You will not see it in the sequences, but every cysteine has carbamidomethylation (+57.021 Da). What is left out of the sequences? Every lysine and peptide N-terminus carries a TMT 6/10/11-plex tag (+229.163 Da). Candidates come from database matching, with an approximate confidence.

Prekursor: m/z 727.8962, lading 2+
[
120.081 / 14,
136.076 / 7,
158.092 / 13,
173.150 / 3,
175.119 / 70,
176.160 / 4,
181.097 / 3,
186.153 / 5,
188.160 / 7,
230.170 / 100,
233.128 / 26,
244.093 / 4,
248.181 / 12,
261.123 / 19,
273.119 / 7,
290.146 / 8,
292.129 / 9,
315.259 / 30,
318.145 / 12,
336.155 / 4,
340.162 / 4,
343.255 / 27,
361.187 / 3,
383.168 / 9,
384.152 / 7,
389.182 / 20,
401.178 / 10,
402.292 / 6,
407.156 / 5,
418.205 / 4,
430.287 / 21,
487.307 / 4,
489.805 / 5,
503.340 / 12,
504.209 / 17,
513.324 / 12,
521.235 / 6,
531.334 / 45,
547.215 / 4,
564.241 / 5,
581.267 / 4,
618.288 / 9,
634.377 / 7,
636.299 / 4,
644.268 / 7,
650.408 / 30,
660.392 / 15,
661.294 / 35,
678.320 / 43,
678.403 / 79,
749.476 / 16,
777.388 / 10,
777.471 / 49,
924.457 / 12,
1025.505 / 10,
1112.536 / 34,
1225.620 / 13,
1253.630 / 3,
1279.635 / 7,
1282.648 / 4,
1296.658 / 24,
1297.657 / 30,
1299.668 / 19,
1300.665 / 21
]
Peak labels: y1 at 175.119 | y2 at 290.146 | y3 at 418.205 | y4 at 581.267 | y5 at 678.320 | y6 at 777.388 | y7 at 924.457 | y8 at 1025.505 | y9 at 1112.536 | b1 at 343.255 | b2 at 430.287 | b3 at 531.334 | b4 at 678.403 | b5 at 777.471 | y1-17 at 158.092 | y2-17 at 273.119 | y3-17 at 401.178 | y4-17 at 564.241 | y5-17 at 661.294 | b3-18 at 513.324 | b4-18 at 660.392 | a1 at 315.259 | a2 at 402.292 | a3 at 503.340 | a4 at 650.408 | a5 at 749.476 | int PY-28 at 233.128 | int QD at 244.093 | int PY at 261.123 | int YQ at 292.129 | int STF-18 at 318.145 | int STF at 336.155 | int PYQ at 389.182 | int YQD at 407.156 | int PYQD at 504.209 | immonium F at 120.081 | immonium Y at 136.076 | whole tag at 230.170
Sequence: LSTFVPYQDR
Posterior probability: 0.99
Other candidates: none
Modified residues: only the fixed ones
Precursor mass error: +0.7 ppm
Intensity explained: 79%
Bond coverage: 9 of 9
Species: Rattus norvegicus
Measured neutral mass: 1453.778 Da

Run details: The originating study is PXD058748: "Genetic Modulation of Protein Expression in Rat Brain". The sample analysed here came from Rattus norvegicus. Proteolytic enzyme: trypsin. Instrument: Orbitrap Fusion; fragmentation: HCD.